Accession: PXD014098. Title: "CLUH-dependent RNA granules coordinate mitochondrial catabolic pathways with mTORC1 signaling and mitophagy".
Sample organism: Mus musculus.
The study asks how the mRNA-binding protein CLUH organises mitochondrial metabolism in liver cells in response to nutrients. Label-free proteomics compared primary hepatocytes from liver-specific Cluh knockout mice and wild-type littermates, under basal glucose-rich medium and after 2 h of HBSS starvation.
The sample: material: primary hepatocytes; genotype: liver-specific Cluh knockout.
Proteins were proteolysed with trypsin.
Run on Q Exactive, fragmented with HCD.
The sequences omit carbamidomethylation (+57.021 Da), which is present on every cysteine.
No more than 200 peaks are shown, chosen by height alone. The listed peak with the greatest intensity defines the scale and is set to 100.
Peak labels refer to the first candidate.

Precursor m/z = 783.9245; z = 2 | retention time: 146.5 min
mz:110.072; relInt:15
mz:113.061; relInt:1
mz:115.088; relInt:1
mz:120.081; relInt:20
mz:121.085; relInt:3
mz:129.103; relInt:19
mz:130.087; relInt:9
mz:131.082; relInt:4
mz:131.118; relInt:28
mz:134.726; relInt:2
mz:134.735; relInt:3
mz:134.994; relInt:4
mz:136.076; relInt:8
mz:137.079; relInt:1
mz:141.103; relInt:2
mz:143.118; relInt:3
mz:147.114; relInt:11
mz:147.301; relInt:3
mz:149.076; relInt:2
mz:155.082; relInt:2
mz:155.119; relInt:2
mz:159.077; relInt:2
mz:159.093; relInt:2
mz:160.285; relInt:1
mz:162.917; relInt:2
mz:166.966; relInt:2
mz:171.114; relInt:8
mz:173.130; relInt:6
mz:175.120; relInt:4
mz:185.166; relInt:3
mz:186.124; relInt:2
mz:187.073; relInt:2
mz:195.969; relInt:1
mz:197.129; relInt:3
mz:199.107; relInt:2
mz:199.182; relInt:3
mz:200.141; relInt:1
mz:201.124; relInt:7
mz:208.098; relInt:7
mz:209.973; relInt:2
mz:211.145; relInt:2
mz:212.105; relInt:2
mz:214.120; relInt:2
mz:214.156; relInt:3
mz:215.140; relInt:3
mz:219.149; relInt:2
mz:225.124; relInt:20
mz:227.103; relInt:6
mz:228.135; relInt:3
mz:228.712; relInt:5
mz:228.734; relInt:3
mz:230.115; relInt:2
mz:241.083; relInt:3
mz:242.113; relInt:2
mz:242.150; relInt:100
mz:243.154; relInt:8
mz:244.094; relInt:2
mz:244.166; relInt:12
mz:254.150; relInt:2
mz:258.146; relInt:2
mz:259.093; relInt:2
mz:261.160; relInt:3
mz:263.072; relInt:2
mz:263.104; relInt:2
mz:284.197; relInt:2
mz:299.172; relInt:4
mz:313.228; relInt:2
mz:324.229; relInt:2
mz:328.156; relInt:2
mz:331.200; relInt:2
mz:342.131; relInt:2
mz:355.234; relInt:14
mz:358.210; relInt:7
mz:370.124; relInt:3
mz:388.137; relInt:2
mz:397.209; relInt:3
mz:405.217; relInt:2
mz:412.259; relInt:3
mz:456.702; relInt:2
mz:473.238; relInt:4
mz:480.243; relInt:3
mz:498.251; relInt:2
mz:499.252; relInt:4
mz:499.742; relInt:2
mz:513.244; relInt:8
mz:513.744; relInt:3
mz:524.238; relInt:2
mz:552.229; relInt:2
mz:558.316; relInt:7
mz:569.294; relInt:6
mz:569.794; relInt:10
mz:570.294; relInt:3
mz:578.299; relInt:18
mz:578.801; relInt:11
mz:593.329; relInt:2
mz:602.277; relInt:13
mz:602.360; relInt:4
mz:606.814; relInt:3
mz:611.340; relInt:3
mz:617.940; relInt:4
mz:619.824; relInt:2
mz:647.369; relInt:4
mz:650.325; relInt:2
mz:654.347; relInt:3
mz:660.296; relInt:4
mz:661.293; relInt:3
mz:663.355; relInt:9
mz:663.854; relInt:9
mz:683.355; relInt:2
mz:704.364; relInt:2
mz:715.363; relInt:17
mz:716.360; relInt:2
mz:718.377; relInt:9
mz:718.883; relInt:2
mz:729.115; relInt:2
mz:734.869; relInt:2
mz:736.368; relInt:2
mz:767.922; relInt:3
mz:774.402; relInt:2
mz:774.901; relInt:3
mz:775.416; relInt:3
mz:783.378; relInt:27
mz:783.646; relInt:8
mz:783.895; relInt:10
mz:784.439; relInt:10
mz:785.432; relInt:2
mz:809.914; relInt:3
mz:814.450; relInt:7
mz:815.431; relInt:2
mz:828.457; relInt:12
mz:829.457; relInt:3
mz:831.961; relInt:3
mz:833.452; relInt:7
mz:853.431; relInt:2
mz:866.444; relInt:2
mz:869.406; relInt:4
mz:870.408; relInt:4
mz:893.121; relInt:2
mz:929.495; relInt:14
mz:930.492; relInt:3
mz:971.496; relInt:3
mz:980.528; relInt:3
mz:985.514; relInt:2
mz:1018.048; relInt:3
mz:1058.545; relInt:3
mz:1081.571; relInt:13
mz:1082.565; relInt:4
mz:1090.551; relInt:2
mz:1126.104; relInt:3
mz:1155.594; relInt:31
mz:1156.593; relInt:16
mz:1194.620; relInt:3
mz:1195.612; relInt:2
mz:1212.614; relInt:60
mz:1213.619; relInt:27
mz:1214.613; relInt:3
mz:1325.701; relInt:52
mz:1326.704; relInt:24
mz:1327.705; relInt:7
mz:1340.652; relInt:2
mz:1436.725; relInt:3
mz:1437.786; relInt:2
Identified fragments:
  147.114 y1 +K
  244.166 y2 +P
  358.210 y3 +N
  473.238 y4 +D
  602.277 y5 +Q[Deamidated]
  715.363 y6 +L
  828.457 y7 +L
  929.495 y8 +T
  1058.545 y9 +E
  1155.594 y10 +P
  578.299 y10^2
  1212.614 y11 +G
  606.814 y11^2
  1325.701 y12 +L
  663.355 y12^2
  242.150 b2 +LQ
  355.234 b3 +L
  412.259 b4 +G
  129.103 y1-H2O
  130.087 y1-NH3
  569.294 y10-H2O^2
  569.794 y10-NH3^2
  1194.620 y11-H2O
  654.347 y12-H2O^2
  1436.725 y13-NH3
  718.377 y13-H2O^2
  225.124 b2-NH3
  214.156 a2
  775.416 p-NH3^2
  143.118 int. LG-CO
  155.082 int. GP
  171.114 int. LG
  197.129 int. TL-H2O
  199.107 int. PE-CO
  212.105 int. NP
  215.140 int. TL
  227.103 int. PE
  299.172 int. QLG
  397.209 int. LGPE
  243.154 b2 M+1
  570.294 y10-NH3^2 M+1
  578.801 y10^2 M+1
  663.854 y12^2 M+1
  716.360 y6 M+1
  718.883 y13-H2O^2 M+1
  829.457 y7 M+1
  930.492 y8 M+1
  1156.593 y10 M+1
  1213.619 y11 M+1
  1214.613 y11 M+2
  1326.704 y12 M+1
  1327.705 y12 M+2
Sequence: LQLGPETLLQ[Deamidated]DNPK
Match confidence: high
Alternatives: none
Formula: C69H115N17O24 | Mass error: +2.8 ppm | Matched intensity: 60% | Bonds covered: 12 of 13 | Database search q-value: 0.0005 | Taxon: Mus musculus | Observed mass: 1565.834 Da | Order taken from the database: L1-Q2